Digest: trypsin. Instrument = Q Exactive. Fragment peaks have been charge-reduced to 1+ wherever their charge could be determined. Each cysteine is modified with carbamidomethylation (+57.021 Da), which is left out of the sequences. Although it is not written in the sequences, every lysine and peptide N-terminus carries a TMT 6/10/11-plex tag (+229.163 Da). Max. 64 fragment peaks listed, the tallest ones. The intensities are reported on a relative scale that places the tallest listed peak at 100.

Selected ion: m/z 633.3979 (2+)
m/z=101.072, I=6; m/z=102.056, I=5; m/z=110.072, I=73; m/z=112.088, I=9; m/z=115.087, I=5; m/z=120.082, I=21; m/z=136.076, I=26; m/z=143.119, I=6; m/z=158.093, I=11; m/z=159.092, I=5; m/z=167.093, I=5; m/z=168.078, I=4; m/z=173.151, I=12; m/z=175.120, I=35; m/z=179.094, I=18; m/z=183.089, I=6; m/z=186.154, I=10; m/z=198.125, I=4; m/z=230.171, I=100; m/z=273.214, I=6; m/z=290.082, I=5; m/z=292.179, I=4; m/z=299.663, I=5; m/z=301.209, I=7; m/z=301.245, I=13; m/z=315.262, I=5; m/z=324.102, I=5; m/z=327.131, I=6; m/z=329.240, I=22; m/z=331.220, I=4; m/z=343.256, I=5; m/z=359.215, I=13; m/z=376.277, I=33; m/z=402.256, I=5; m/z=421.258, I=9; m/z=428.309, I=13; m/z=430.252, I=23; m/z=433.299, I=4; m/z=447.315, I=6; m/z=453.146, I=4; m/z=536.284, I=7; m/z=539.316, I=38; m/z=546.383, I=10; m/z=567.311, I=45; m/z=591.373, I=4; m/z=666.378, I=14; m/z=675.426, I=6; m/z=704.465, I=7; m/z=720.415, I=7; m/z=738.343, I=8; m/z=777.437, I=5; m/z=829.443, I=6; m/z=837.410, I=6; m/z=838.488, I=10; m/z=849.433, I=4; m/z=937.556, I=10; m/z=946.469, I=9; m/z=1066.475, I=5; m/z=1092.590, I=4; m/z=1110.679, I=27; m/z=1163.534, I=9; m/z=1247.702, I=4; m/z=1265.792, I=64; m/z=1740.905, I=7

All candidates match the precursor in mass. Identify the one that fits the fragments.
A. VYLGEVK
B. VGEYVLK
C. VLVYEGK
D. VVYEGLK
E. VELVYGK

Option D. b and y ions with a match: 3 for A, 4 for B, 5 for C, 10 for D and 4 for E.

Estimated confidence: near certain
Peak identities: 230.171 (intact tag), 1265.792 (p), 376.277 (y1), 136.076 (imm. Y), 329.240 (b1), 428.309 (b2), 301.245 (a1), 937.556 (y6), 838.488 (y5), 546.383 (y3), 720.415 (b4), 675.426 (y4), 102.056 (imm. E), 777.437 (b5), 591.373 (b3)